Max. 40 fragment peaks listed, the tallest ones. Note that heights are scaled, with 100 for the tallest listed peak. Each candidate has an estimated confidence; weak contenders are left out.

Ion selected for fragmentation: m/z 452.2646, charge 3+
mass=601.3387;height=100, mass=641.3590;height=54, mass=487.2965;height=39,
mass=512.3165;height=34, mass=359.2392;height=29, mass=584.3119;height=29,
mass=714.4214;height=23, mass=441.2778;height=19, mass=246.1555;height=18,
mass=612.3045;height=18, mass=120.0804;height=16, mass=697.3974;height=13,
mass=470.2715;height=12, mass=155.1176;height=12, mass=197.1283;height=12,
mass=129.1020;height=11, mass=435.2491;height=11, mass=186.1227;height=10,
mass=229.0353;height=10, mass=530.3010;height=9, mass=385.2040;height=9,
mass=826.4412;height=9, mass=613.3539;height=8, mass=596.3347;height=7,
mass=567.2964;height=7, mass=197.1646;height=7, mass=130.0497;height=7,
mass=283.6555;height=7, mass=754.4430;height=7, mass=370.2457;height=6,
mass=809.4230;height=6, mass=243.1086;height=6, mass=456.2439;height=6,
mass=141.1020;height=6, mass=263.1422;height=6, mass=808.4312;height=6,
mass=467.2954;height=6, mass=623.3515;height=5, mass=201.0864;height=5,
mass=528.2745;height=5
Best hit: [+57.0215]-KALAAELNQLRA
Probability correct: 65%
Next best: K[+57.0215]ALAAELNQLRA, probability 25%; anything else, probability 10%
Protein: Glial fibrillary acidic protein (GFAP, P14136) | Organism: Homo sapiens | Measured neutral mass: 1353.772 Da
Annotated peaks (first sequence):
* 246.1555 = y2
* 359.2392 = y3
* 487.2965 = y4
* 601.3387 = y5
* 714.4214 = y6
* 186.1227 = b1
* 370.2457 = b3
* 441.2778 = b4
* 512.3165 = b5
* 641.3590 = b6
* 754.4430 = b7
* 470.2715 = y4-NH3
* 584.3119 = y5-NH3
* 697.3974 = y6-NH3
* 826.4412 = y7-NH3
* 120.0804 = b2-H2O(2+)
* 623.3515 = b6-H2O
* 201.0864 = internal AE
* 243.1086 = internal NQ
* 385.2040 = internal LAAE

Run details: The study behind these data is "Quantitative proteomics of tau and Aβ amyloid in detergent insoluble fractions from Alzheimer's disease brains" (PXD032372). Species sampled: Homo sapiens. Conditions of this sample: material: frontal cortex; clinical group: Alzheimer's disease. Digestion: Lys-N. Note that the data were acquired on Orbitrap Eclipse with HCD fragmentation.